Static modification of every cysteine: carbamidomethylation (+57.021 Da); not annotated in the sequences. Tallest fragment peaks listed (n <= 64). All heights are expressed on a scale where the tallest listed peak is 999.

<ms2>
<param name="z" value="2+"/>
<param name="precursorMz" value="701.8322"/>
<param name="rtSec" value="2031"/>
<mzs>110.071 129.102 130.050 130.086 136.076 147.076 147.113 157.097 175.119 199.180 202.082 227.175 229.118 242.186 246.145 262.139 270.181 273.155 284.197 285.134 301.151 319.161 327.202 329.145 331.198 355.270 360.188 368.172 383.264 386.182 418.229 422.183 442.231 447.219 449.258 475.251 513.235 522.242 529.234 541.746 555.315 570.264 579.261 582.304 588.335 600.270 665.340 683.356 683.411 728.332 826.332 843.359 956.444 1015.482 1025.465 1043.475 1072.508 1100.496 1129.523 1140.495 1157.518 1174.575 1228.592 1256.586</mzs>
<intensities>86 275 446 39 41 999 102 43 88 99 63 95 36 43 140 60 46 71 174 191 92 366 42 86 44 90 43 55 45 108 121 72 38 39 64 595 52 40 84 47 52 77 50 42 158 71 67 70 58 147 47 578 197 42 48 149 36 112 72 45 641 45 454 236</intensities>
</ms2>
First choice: RNEEAQDLSGGVQ
Chance of being right: 99%
Mods: none; Formula: C55H91N19O24; Calculated mass: 1401.6484 Da; Precursor error: +1.0 ppm; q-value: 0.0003; Taxon: Bos taurus; Cleavage: one end was not made by the enzyme
What each peak is:
ion	m/z
int(GV-28)	129.102
y1-17	130.050
y1	147.076
int(GV)	157.097
int(SGG)	202.082
y2-17	229.118
y2	246.145
int(SGGV)	301.151
int(EAQ)	329.145
y4	360.188
b7^2+	422.183
y5	447.219
b9-18^2+	513.235
b9^2+	522.242
b4	529.234
b10-18^2+	541.746
b11^2+	579.261
b5	600.270
b6	728.332
b7-17	826.332
b7	843.359
b8	956.444
a9	1015.482
b9-18	1025.465
b9	1043.475
a10	1072.508
b10	1100.496
a11	1129.523
b11-17	1140.495
b11	1157.518
a12	1228.592
b12	1256.586

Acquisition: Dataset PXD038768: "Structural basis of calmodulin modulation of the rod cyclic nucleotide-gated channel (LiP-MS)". organism=Bos taurus. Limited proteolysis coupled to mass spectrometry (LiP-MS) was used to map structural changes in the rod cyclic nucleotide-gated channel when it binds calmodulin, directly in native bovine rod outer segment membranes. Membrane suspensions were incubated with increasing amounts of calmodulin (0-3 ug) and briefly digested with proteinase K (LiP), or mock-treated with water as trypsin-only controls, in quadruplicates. The digestion used trypsin. Mass spectrometer Orbitrap Exploris 480, fragmentation HCD.